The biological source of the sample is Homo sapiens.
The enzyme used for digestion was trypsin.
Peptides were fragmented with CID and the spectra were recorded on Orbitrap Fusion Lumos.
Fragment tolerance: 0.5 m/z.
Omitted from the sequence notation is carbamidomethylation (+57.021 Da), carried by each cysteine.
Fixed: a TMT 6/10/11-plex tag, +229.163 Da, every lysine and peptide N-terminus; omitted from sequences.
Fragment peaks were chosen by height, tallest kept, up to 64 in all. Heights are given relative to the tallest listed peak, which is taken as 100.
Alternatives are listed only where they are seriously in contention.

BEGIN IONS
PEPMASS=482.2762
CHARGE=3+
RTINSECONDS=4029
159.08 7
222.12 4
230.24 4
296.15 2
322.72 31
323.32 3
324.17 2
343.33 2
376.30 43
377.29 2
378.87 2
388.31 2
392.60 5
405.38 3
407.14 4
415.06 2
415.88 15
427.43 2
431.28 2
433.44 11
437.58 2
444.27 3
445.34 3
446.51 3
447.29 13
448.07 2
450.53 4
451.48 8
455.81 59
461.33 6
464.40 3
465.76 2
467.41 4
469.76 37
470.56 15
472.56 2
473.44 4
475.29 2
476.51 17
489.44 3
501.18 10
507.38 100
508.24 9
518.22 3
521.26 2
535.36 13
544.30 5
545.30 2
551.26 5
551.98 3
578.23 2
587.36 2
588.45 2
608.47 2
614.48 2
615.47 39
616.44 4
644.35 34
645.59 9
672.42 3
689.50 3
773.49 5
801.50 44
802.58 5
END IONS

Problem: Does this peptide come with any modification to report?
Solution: Nope.

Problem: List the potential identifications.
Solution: ASLNWHMK
Reliability: near certain, 99%
Also possible: none

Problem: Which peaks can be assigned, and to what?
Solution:
159.08  imm W
322.72  y3++
376.30  y1
377.29  y1 M+1
388.31  b2
415.88  y4++
469.76  b6++
476.51  precursor-H2O+++
507.38  y2
508.24  y2 M+1
535.36  b7++
615.47  b4
616.44  b4 M+1
644.35  y3
801.50  b5
802.58  b5 M+1